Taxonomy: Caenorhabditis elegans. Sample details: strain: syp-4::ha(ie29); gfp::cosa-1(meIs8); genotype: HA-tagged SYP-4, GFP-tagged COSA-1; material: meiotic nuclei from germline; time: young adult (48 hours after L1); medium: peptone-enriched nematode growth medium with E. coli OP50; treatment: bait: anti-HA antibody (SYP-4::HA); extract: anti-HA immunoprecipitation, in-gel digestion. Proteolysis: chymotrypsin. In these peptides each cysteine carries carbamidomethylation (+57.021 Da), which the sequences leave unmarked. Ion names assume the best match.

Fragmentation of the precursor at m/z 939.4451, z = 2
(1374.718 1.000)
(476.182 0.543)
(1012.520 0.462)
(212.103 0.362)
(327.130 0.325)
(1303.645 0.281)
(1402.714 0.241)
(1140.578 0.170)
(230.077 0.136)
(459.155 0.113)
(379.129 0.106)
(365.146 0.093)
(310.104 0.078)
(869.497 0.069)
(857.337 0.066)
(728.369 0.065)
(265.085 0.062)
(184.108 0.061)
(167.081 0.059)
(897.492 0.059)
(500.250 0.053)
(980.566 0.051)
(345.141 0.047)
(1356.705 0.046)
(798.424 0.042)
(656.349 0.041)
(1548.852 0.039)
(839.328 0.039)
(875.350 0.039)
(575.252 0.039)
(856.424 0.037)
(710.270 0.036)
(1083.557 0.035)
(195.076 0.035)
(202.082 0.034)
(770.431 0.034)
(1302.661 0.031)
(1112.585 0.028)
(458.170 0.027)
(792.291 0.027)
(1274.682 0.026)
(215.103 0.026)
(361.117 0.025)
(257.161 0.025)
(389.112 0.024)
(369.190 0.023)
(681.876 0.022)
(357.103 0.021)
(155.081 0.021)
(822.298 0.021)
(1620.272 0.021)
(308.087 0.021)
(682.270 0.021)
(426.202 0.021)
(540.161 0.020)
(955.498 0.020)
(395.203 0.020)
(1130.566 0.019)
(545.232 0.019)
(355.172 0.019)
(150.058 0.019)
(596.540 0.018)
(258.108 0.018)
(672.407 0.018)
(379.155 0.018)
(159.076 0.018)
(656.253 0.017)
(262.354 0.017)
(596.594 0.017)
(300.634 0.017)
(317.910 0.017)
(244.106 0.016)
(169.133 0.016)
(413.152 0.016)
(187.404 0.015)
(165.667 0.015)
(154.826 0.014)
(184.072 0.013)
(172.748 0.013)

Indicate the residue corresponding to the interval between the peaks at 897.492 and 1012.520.
Observed difference: 115.028. Matching residue: aspartate (D). Residue mass: 115.027.

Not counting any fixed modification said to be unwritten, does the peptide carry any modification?
No, there is none to report.

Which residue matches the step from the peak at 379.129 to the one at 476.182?
A gap of 97.053 fits proline (P), residue mass 97.053.

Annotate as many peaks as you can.
150.058 y1
265.085 y2
379.129 y3
476.182 y4
575.252 y5
500.250 b7
656.349 b8
798.424 b10
897.492 b11
1012.520 b12
1083.557 b13
1140.578 b14
1303.645 b15
1402.714 b16
361.117 y3-H2O
458.170 y4-H2O
459.155 y4-NH3
395.203 b6-H2O
770.431 a10
869.497 a11
1112.585 a14
1374.718 a16
327.130 internal PND
426.202 internal VPND

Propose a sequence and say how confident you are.
  GAGVGASRAAVDAGYVPNDM [firm, 99%]

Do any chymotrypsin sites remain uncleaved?
The count is 1, after Y15.